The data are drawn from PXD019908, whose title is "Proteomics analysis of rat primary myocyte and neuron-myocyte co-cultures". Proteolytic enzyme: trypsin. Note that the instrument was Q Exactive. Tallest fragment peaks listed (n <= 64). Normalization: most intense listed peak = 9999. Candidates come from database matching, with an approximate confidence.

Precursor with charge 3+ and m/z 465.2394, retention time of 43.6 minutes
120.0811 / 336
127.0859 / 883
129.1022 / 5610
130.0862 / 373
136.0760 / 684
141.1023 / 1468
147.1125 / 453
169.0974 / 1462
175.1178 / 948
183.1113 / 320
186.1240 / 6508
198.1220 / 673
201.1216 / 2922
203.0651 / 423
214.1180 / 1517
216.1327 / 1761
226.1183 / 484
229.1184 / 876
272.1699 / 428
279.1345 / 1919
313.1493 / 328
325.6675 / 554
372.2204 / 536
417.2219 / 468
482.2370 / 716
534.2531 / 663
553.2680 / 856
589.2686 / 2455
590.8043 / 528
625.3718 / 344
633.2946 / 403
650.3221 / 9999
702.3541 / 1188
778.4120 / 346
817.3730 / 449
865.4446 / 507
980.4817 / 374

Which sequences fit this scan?
1. NVLSDSKPAGYSR (near certain, 99%)

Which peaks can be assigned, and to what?
ion	m/z
y1	175.1178
y4	482.2370
y5	553.2680
y6	650.3221
y6 2+	325.6675
y7	778.4120
y8	865.4446
y9	980.4817
y10 2+	534.2531
y11 2+	590.8043
b2	214.1180
y6-NH3	633.2946
a2	186.1240
internal PA-CO	141.1023
internal PA	169.0974
internal LS-H2O	183.1113
internal SK-H2O	198.1220
internal LS	201.1216
internal SD	203.0651
internal SK	216.1327
internal PAG	226.1183
imm. Y	136.0760

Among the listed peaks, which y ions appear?
y1, y4, y5, y6, y7, y8, y9, y10 and y11.